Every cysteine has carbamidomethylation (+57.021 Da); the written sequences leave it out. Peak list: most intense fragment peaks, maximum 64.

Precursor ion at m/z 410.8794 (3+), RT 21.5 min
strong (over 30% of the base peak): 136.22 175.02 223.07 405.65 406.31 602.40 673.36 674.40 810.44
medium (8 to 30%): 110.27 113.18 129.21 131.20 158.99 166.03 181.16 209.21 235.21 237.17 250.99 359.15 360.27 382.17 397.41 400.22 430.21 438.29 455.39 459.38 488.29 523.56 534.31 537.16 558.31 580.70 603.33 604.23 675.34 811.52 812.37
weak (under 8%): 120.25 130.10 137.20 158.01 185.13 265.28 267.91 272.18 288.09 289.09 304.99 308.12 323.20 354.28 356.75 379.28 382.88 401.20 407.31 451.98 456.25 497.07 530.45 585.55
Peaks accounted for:
y1+: 175.02
y2+: 288.09
y3+: 359.15
y4+: 488.29
y5+: 602.40
y6+: 673.36
y7+: 810.44
y7++: 405.65
y8++: 455.39
y9++: 537.16
y10++: 580.70
b2+: 158.99
b5+: 558.31
y1-NH3+: 158.01
imm(H): 110.27
imm(Y): 136.22
y5+ iso1: 603.33
y6+ iso1: 674.40
y7+ iso1: 811.52
Ranking: {"ASYVHANEALR": "very high, 99%"}
Modified residues: none; Explained intensity: 52%; Backbone bonds with an ion: 10 of 10; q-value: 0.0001; Residues the ladder does not order: none

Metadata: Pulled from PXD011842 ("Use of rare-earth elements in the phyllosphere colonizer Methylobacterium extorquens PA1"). The biological material was derived from Methylorubrum extorquens PA1. Sample conditions: strain: PA1; material: bacterial cells; setting: in planta (Arabidopsis thaliana phyllosphere). Digestion enzyme: trypsin. Data were collected with HCD fragmentation on Orbitrap Fusion. Fragment tolerance: 0.5 m/z.